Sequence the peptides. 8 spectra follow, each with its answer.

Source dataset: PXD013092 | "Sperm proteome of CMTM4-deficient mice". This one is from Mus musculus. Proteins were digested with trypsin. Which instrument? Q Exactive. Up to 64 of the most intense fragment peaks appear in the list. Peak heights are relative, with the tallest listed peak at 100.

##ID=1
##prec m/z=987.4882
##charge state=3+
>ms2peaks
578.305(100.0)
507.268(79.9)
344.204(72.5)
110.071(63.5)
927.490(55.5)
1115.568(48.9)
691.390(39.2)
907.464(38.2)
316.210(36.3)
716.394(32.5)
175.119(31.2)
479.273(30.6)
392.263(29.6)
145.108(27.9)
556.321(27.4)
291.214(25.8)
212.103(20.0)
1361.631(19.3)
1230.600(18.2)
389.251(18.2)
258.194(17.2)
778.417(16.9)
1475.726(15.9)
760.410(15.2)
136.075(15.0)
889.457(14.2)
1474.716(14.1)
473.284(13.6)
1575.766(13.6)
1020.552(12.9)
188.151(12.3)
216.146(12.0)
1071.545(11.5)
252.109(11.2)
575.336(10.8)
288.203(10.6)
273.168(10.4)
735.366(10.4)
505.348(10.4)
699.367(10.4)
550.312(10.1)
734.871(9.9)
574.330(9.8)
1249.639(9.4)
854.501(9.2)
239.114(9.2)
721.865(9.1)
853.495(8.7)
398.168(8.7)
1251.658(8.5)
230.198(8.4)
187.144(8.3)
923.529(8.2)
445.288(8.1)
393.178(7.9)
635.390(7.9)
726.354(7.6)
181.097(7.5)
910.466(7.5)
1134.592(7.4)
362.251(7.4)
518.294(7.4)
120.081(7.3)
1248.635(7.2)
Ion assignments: 175.119: y(1) | 288.203: y(2) | 389.251: y(3) | 518.294: y(4) | 716.394: y(6) | 927.490: y(8) | 1115.568: y(10) | 1230.600: y(11) | 1361.631: y(12) | 1474.716: y(13) | 1575.766: y(14) | 216.146: b(1) | 273.168: b(2) | 344.204: b(3) | 507.268: b(4) | 578.305: b(5) | 691.390: b(6) | 778.417: b(7) | 907.464: b(8) | 1020.552: b(9) | 1134.592: b(10) | 1248.635: b(11) | 699.367: y(6)-NH3 | 910.466: y(8)-NH3 | 760.410: b(7)-H2O | 889.457: b(8)-H2O | 734.871: b(13)-H2O(2+) | 735.366: b(13)-NH3(2+) | 188.151: a(1) | 316.210: a(3) | 479.273: a(4) | 550.312: a(5) | 212.103: PN internal | 239.114: HT internal | 252.109: NH internal | 110.071: immonium H | 136.075: immonium Y | 145.108: tag ion | 1249.639: b(11) isotope | 1475.726: y(13) isotope
Candidates, best first:
- (+144.10)-AGAYALSELNNHTLMDSTPNPTETLR (prob. 99%)
Chemical formula: C123[13C]3H202N35[15N]O44S; Intensity explained: 78%; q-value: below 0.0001; Observed mass: 2959.443 Da

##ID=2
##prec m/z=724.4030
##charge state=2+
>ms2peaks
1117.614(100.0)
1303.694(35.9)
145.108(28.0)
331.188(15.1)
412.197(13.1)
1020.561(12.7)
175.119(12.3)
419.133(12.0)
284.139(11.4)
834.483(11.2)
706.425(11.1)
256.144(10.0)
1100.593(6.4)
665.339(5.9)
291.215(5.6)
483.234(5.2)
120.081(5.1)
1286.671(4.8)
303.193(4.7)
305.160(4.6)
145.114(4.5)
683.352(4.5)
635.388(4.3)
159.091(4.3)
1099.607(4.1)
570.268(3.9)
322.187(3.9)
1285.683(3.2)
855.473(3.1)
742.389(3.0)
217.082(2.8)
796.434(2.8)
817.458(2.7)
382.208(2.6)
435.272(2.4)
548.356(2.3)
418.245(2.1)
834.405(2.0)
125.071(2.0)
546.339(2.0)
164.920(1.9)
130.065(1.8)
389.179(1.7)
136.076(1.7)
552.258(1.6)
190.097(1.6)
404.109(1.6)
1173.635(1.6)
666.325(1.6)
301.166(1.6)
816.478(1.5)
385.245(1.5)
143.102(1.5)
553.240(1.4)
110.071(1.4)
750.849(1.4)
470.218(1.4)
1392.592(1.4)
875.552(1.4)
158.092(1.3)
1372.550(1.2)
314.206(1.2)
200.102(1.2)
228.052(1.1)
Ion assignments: 175.119: y(1) | 322.187: y(2) | 435.272: y(3) | 548.356: y(4) | 635.388: y(5) | 706.425: y(6) | 834.483: y(7) | 1020.561: y(8) | 1117.614: y(9) | 331.188: b(1) | 158.092: y(1)-NH3 | 305.160: y(2)-NH3 | 418.245: y(3)-NH3 | 816.478: y(7)-H2O | 817.458: y(7)-NH3 | 1099.607: y(9)-H2O | 1100.593: y(9)-NH3 | 303.193: a(1) | 200.102: QA internal | 256.144: PW-CO internal | 284.139: PW internal | 314.206: SLI internal | 385.245: ASLI internal | 412.197: PWQ internal | 483.234: PWQA internal | 570.268: PWQAS internal | 683.352: PWQASL internal | 120.081: immonium F | 159.091: immonium W | 145.108: tag ion
Candidates, best first:
- (+144.10)-WPWQASLIFR (prob. 99%)
Chemical formula: C69[13C]3H102N17[15N]O14; Intensity explained: 71%; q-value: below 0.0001; Observed mass: 1446.791 Da

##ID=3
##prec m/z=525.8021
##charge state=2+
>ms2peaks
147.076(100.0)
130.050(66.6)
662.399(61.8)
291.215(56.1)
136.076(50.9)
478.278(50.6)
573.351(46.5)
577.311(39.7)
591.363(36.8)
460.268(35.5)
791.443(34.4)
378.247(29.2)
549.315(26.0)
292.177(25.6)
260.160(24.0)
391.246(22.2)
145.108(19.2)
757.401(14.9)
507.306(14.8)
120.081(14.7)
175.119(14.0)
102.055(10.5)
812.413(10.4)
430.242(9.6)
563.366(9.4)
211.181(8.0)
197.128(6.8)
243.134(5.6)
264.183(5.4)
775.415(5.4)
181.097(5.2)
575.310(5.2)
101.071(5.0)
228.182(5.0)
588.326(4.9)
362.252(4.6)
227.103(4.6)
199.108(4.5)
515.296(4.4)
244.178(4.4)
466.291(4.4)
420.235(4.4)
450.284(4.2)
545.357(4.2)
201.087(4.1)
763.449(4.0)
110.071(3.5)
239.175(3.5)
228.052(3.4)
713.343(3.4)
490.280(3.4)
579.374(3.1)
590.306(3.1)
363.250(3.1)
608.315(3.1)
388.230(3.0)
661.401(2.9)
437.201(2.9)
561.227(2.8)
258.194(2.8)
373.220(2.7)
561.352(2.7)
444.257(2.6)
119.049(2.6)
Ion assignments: 147.076: y(1) | 260.160: y(2) | 292.177: b(1) | 391.246: b(2) | 478.278: b(3) | 591.363: b(4) | 662.399: b(5) | 791.443: b(6) | 130.050: y(1)-NH3 | 243.134: y(2)-NH3 | 460.268: b(3)-H2O | 573.351: b(4)-H2O | 264.183: a(1) | 363.250: a(2) | 450.284: a(3) | 563.366: a(4) | 763.449: a(6) | 201.087: AE internal | 101.071: immonium Q | 102.055: immonium E | 120.081: immonium F | 145.108: tag ion
Candidates, best first:
- (+144.10)-FVSLAELQ (prob. 99%)
Chemical formula: C46[13C]3H79N10[15N]O14; Intensity explained: 60%; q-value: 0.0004; Observed mass: 1049.590 Da

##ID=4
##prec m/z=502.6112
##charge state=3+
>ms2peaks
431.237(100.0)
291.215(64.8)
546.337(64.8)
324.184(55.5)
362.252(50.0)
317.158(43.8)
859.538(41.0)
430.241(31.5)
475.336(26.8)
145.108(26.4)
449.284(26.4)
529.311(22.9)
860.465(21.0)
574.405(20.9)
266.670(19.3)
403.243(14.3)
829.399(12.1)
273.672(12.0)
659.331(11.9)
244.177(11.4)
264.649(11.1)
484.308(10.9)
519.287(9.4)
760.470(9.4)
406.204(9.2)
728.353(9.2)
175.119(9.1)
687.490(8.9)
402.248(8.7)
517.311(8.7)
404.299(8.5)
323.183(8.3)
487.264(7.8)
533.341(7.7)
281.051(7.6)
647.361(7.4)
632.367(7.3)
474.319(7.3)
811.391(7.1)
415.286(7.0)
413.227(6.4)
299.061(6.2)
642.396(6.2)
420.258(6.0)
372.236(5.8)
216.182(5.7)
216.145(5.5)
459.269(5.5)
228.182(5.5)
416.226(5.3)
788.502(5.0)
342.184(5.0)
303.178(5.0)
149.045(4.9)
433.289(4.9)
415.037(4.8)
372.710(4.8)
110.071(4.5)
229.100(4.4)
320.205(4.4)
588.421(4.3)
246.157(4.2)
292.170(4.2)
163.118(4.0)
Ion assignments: 291.215: y(1) | 362.252: y(2) | 449.284: y(3) | 546.337: y(4) | 273.672: y(4)(2+) | 760.470: y(6) | 216.145: b(1) | 303.178: b(2) | 431.237: b(3) | 659.331: b(5) | 529.311: y(4)-NH3 | 642.396: y(5)-NH3 | 413.227: b(3)-H2O | 728.353: b(6)-H2O | 829.399: b(7)-H2O | 403.243: a(3) | 229.100: PM internal | 145.108: tag ion
Candidates, best first:
- (+144.10)-ASQPMSTLPSAK(+144.10) (prob. 99%)
Chemical formula: C59[13C]6H112N16[15N]2O20S; Intensity explained: 47%; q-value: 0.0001; Observed mass: 1504.812 Da

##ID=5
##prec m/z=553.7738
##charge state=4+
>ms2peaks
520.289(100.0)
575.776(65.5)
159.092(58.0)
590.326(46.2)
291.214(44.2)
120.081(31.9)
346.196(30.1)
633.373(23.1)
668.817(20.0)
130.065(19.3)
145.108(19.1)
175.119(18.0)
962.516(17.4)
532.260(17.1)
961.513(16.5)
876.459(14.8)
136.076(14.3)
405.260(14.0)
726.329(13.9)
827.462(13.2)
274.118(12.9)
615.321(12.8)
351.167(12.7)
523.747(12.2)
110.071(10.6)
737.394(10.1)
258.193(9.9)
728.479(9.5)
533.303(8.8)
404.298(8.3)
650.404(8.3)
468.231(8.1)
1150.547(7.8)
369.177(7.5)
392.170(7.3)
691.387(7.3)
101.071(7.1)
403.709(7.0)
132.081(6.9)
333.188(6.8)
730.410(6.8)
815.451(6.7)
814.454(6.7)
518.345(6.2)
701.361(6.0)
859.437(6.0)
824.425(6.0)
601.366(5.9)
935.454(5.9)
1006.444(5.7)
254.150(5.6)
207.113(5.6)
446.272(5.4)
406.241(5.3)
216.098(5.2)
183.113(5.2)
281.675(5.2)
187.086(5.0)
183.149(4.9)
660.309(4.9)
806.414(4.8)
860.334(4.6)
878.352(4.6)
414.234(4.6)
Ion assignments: 291.214: y(1) | 406.241: y(2) | 281.675: y(3)(2+) | 691.387: y(4) | 346.196: y(4)(2+) | 806.414: y(5) | 403.709: y(5)(2+) | 935.454: y(6) | 468.231: y(6)(2+) | 532.260: y(7)(2+) | 1150.547: y(8) | 575.776: y(8)(2+) | 668.817: y(9)(2+) | 726.329: y(10)(2+) | 258.193: b(1) | 405.260: b(2) | 520.289: b(3) | 633.373: b(4) | 876.459: b(6) | 523.747: y(7)-NH3(2+) | 660.309: y(9)-NH3(2+) | 859.437: b(6)-NH3 | 216.098: SQ internal | 274.118: WS internal | 101.071: immonium Q | 120.081: immonium F | 159.092: immonium W | 145.108: tag ion
Candidates, best first:
- (+144.10)-IFDLQDWSQEDERDK(+144.10) (prob. 99%)
Chemical formula: C91[13C]6H146N24[15N]2O33; Intensity explained: 62%; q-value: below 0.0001; Observed mass: 2211.066 Da

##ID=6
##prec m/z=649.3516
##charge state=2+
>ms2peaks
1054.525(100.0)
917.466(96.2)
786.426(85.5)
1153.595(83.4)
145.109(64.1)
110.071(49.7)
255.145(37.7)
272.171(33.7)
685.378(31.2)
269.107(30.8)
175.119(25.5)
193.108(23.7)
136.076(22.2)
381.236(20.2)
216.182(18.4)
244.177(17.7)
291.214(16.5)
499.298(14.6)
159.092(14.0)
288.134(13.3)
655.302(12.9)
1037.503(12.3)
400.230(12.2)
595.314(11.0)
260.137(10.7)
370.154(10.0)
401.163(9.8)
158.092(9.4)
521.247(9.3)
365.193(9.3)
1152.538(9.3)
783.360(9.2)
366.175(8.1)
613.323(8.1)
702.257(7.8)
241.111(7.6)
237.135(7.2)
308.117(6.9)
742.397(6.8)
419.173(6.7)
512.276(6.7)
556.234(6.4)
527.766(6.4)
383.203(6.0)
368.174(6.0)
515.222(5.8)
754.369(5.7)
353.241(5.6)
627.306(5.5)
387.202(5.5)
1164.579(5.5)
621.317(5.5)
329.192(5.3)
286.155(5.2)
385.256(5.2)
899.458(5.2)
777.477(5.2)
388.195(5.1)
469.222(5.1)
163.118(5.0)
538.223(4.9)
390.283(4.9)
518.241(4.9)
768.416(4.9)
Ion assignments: 175.119: y(1) | 272.171: y(2) | 400.230: y(3) | 499.298: y(4) | 685.378: y(5) | 786.426: y(6) | 917.466: y(7) | 1054.525: y(8) | 527.766: y(8)(2+) | 244.177: b(1) | 381.236: b(2) | 512.276: b(3) | 613.323: b(4) | 158.092: y(1)-NH3 | 255.145: y(2)-NH3 | 383.203: y(3)-NH3 | 768.416: y(6)-H2O | 899.458: y(7)-H2O | 1037.503: y(8)-NH3 | 595.314: b(4)-H2O | 216.182: a(1) | 353.241: a(2) | 241.111: HM-CO internal | 260.137: TW-CO internal | 269.107: HM internal | 286.155: WV internal | 288.134: TW internal | 370.154: HMT internal | 387.202: TWV internal | 401.163: MTW-H2O internal | 419.173: MTW internal | 518.241: MTWV internal | 556.234: HMTW internal | 110.071: immonium H | 159.092: immonium W | 145.109: tag ion
Candidates, best first:
- (+144.10)-VHMTWVQPR (prob. 99%)
Chemical formula: C56[13C]3H92N17[15N]O13S; Intensity explained: 72%; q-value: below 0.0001; Observed mass: 1296.689 Da

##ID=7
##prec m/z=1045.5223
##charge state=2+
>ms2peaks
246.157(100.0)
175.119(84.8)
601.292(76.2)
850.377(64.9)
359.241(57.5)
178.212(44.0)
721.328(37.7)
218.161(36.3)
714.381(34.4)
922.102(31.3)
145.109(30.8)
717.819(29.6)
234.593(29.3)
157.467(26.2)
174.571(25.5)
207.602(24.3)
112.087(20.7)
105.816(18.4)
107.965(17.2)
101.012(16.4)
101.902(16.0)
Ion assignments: 175.119: y(1) | 601.292: y(5) | 714.381: y(6) | 246.157: b(1) | 359.241: b(2) | 721.328: b(5) | 850.377: b(6) | 218.161: a(1) | 112.087: immonium R-NH3 | 145.109: tag ion
Candidates, best first:
- (+144.10)-TIC(+57.02)SDEVLQWLPEEAR (prob. 90%)
Chemical formula: C88[13C]3H144N23[15N]O30S; Intensity explained: 66%; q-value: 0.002; Observed mass: 2089.030 Da

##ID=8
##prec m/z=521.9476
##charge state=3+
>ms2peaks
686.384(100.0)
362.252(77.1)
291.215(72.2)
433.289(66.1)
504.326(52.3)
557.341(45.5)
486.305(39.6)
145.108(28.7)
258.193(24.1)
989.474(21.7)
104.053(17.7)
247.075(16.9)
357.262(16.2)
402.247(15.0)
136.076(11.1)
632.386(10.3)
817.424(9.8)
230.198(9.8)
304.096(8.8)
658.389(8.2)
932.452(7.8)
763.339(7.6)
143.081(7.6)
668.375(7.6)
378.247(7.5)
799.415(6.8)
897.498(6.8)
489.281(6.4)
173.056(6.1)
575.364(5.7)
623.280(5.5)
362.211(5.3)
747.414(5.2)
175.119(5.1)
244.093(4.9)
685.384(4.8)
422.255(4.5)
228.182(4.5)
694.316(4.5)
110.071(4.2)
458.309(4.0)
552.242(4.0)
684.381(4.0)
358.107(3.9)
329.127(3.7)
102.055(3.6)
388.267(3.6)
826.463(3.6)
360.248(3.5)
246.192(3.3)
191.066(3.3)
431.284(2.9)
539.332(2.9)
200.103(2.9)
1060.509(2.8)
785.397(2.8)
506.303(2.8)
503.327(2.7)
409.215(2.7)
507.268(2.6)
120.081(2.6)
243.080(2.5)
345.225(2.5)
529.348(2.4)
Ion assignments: 291.215: y(1) | 362.252: y(2) | 433.289: y(3) | 504.326: y(4) | 575.364: y(5) | 632.386: y(6) | 747.414: y(7) | 258.193: b(1) | 357.262: b(2) | 486.305: b(3) | 557.341: b(4) | 686.384: b(5) | 817.424: b(6) | 932.452: b(7) | 989.474: b(8) | 1060.509: b(9) | 345.225: y(2)-NH3 | 539.332: b(4)-H2O | 668.375: b(5)-H2O | 799.415: b(6)-H2O | 230.198: a(1) | 458.309: a(3) | 529.348: a(4) | 658.389: a(5) | 143.081: AA internal | 173.056: DG internal | 200.103: GAA internal | 244.093: DGA internal | 247.075: MD internal | 304.096: MDG internal | 102.055: immonium E | 104.053: immonium M | 145.108: tag ion
Candidates, best first:
- (+144.10)-LVEAEMDGAAAAK(+144.10) (prob. 99%)
Chemical formula: C61[13C]6H114N16[15N]2O22S; Intensity explained: 83%; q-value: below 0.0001; Observed mass: 1562.821 Da